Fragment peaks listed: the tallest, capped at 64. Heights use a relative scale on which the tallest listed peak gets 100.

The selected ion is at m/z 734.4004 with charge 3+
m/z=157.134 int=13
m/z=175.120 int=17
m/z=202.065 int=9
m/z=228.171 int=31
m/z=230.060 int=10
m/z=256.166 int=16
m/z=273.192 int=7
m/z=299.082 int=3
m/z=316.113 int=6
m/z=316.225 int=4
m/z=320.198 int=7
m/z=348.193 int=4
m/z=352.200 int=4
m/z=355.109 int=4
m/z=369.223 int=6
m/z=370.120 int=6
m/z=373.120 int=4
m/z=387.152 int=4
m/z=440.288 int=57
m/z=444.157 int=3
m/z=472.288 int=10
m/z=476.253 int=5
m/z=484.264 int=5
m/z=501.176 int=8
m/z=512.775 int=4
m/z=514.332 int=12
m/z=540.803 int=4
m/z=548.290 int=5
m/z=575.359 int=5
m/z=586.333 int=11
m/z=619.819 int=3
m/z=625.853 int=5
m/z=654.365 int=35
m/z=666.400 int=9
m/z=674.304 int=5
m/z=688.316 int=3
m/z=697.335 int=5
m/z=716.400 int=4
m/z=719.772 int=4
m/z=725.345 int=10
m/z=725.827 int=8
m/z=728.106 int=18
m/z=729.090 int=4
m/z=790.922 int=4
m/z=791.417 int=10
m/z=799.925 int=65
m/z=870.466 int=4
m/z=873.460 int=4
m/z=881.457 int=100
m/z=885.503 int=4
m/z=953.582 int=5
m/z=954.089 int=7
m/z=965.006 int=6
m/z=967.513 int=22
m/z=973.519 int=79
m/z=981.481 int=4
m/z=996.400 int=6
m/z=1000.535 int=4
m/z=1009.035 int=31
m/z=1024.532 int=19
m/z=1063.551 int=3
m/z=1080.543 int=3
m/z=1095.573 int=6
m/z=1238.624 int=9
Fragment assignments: [(157.134, "a1"), (175.120, "y1"), (228.171, "a2"), (256.166, "b2"), (320.198, "internal K[Propionyl]Y-CO"), (348.193, "internal K[Propionyl]Y"), (352.200, "y3-NH3"), (369.223, "y3"), (440.288, "b3"), (476.253, "b7++"), (540.803, "y10++"), (625.853, "y12++"), (654.365, "y13++"), (666.400, "y6"), (790.922, "y15-H2O++"), (791.417, "y15-NH3++"), (799.925, "y15++"), (881.457, "y16++"), (965.006, "y17-NH3++"), (973.519, "y17++"), (1009.035, "y18++")]
Matches:
1. K[Propionyl]AK[Propionyl]YQYGGLNSGRPVTPPR	90%
PTMs: propionylation on K1 and propionylation on K3
Error: +1.9 ppm
Matched intensity: 64%
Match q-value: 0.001
From protein: Serine/threonine-protein phosphatase PP1-beta catalytic subunit (PPP1CB, P62140)
Protein positions: 301-319
Taxon: Homo sapiens
Measured neutral mass: 2200.179 Da

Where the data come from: The biological material was derived from Homo sapiens. Digest: trypsin. Measured on Q Exactive HF (HCD).